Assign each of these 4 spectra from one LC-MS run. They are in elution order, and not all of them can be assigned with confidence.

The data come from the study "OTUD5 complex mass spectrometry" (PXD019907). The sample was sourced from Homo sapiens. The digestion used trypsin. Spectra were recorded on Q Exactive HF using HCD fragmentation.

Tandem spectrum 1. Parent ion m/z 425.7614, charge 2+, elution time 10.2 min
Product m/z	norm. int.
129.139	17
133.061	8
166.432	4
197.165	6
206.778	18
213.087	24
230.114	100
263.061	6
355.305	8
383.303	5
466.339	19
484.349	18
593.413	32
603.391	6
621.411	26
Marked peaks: 213.087 -> b2-NH3+, 230.114 -> b2+, 621.411 -> y5+
Call: TQKFKAK
Confidence: speculative, 25%

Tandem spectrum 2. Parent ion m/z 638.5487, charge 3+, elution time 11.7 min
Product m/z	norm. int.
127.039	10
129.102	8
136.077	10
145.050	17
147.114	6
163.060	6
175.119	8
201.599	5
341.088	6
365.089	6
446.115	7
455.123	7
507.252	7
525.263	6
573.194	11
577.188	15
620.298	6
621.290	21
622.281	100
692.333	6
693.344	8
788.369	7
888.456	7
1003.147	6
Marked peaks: nothing assigned
Call: no reliable match

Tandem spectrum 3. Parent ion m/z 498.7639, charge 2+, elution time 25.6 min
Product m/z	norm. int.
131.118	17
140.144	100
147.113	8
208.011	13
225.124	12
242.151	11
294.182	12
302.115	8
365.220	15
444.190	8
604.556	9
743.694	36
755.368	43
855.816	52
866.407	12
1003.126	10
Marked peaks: 147.113 -> y1+, 225.124 -> b2-NH3+, 242.151 -> b2+, 294.182 -> y2+, 365.220 -> y3+, 866.407 -> y8-NH3+
Call: IQASTMAFK
Confidence: good, 90%

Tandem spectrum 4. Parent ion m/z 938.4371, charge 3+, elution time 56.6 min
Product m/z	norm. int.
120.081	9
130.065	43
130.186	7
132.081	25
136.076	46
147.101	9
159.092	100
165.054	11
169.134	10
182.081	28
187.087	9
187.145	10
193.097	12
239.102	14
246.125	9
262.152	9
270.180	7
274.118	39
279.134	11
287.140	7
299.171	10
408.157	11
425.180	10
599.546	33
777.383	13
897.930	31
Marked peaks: nothing assigned
Call: unknown